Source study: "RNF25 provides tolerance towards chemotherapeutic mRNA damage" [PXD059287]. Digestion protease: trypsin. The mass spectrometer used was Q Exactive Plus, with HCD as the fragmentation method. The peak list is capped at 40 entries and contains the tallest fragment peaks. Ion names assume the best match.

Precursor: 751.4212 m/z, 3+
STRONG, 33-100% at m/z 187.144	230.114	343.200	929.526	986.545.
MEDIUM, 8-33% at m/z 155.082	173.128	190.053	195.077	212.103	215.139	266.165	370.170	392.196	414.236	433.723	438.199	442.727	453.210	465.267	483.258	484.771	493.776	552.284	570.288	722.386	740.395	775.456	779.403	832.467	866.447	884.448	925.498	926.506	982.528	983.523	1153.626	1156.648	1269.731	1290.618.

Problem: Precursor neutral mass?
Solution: With 1.00728 as the proton mass, (m/z − 1.00728) × 3 = 2251.242 Da.

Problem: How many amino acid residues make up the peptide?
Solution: Residues: 23.

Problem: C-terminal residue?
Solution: Lysine (K)

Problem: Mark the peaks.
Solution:
266.165 → y2 +DK[Label:2H(4)]
775.456 → y7
832.467 → y8 +G
929.526 → y9 +P
465.267 → y9^2
986.545 → y10 +G
493.776 → y10^2
1156.648 → y12 +GI
1269.731 → y13 +L
230.114 → b2 +TQ
343.200 → b3 +I
414.236 → b4 +A
884.448 → b9
983.523 → b10 +V
1153.626 → b12 +LG
484.771 → y10-H2O^2
212.103 → b2-H2O
866.447 → b9-H2O
155.082 → internal PG
370.170 → internal PGSQ
438.199 → internal PGPAD
570.288 → internal PGSQTV

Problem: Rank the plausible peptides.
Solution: TQIAPGSQTVLGIGPGPADLIDK[Label:2H(4)]
Posterior probability: 99%
Competing matches: n/a

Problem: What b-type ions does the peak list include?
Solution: b2, b3, b4, b9, b10 and b12.

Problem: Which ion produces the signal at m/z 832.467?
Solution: Ion: y8. m/z: 832.467. Corresponds to the last 8 residues (GPADLIDK), charge 1+.

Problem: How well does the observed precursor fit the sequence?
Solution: A theoretical m/z of 751.4193 puts the error at +2.5 ppm.

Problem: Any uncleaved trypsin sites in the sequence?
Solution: No, none.